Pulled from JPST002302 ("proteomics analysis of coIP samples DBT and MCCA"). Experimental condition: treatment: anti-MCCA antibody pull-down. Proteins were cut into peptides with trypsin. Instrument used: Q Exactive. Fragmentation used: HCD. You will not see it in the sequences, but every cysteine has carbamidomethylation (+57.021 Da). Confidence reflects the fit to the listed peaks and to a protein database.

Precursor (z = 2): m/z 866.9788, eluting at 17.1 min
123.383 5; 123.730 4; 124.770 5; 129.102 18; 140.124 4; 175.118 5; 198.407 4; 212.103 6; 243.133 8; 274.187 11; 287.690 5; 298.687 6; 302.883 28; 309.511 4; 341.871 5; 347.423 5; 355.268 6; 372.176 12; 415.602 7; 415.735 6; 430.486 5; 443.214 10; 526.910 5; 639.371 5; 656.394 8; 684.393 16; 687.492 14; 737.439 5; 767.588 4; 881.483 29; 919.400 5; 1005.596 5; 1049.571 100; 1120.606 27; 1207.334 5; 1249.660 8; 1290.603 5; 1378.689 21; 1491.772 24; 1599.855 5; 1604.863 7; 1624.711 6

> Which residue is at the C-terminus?
The residue is arginine (R).

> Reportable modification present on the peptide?
Negative.

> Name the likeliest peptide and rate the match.
1) KIIEEAPAPGINPEVR, probability 99%

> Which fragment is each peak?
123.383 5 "?"; 123.730 4 "?"; 124.770 5 "?"; 129.102 18 "?"; 140.124 4 "?"; 175.118 5 "y1"; 198.407 4 "?"; 212.103 6 "int(NP)"; 243.133 8 "int(IE)"; 274.187 11 "y2"; 287.690 5 "?"; 298.687 6 "?"; 302.883 28 "?"; 309.511 4 "?"; 341.871 5 "?"; 347.423 5 "?"; 355.268 6 "b3"; 372.176 12 "int(IEE)"; 415.602 7 "?"; 415.735 6 "?"; 430.486 5 "?"; 443.214 10 "int(IEEA)"; 526.910 5 "?"; 639.371 5 "?"; 656.394 8 "a6"; 684.393 16 "b6"; 687.492 14 "?"; 737.439 5 "?"; 767.588 4 "?"; 881.483 29 "y8"; 919.400 5 "?"; 1005.596 5 "?"; 1049.571 100 "y10"; 1120.606 27 "y11"; 1207.334 5 "?"; 1249.660 8 "y12"; 1290.603 5 "?"; 1378.689 21 "y13"; 1491.772 24 "y14"; 1599.855 5 "?"; 1604.863 7 "y15"; 1624.711 6 "?"

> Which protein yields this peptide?
Methylcrotonoyl-CoA carboxylase subunit alpha, mitochondrial (Mccc1, Q99MR8), residues 280 to 295.